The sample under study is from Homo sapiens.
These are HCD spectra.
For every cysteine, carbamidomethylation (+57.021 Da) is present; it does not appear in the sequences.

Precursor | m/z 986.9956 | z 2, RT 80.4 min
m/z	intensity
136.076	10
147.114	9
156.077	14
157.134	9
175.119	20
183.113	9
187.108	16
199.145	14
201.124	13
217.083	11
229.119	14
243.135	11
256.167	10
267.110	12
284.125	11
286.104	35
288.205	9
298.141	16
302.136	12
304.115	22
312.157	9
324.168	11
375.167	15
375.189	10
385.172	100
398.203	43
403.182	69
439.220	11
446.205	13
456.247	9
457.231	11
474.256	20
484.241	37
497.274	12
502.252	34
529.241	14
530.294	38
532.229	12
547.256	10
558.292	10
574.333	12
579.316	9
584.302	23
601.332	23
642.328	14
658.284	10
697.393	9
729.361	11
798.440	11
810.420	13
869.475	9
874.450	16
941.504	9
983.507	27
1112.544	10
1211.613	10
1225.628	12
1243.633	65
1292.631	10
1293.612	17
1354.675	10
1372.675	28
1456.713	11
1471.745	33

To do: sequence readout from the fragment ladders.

The precursor has m/z 986.9956 and charge 2+, which gives a neutral mass of 1971.977 Da.

y ladder from the C-terminus, baseline water + proton = 19.018:
y? 398.203: +379.185 = a stretch that the mass alone does not identify
y? 497.274: +99.071 = V
y? 584.302: +87.028 = S
y? 697.393: +113.091 = L/I
y? 798.440: +101.047 = T
y? 869.475: +71.035 = A
y? 983.507: +114.032 = N
y? 1243.633: +260.126 = maybe L/I + M(+15.99), or P + Y; order not shown
y? 1372.675: +129.042 = E
y? 1471.745: +99.070 = V
How far from the last y ion to MH+? 501.24 = a stretch that the mass alone does not identify

Stepping through the b ions from the N-terminus, beginning from a proton (1.007):
b2 187.108: +186.101 = maybe S + V; order not shown
b3 302.136: +115.028 = D
b4 403.182: +101.046 = T
b5 502.252: +99.070 = V

That gives [186.101 Da]DTVVE[260.126 Da]NATLSV[379.185 Da]; these steps do not settle the rest. L is written for L/I.

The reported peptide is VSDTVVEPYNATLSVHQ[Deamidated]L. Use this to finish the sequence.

- VS: calculated 186.100, observed 186.101
- PY: calculated 260.116, observed 260.126
- HQ[Deamidated]L: calculated 379.186, observed 379.185
The whole peptide comes to 1971.979 Da, against 1971.977 measured.

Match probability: 0.99
Peak assignments: imm Y at 136.076; int(TV-18) at 183.113; b2 at 187.108; int(VV) at 199.145; int(TV) at 201.124; int(DT) at 217.083; int(VE) at 229.119; y2-18 at 243.135; int(HQ[Deamidated]) at 267.110; b3-18 at 284.125; int(SDT-18) at 286.104; b3 at 302.136; int(SDT) at 304.115; int(SVH) at 324.168; int(PYN) at 375.167; a4 at 375.189; b4-18 at 385.172; y3 at 398.203; b4 at 403.182; int(PYNA) at 446.205; a5 at 474.256; b5-18 at 484.241; y4 at 497.274; b5 at 502.252; int(PYNAT) at 547.256; y5 at 584.302; y6 at 697.393; y7 at 798.440; y8 at 869.475; y9 at 983.507; y11-18 at 1225.628; y11 at 1243.633; y12-18 at 1354.675; y12 at 1372.675; y13 at 1471.745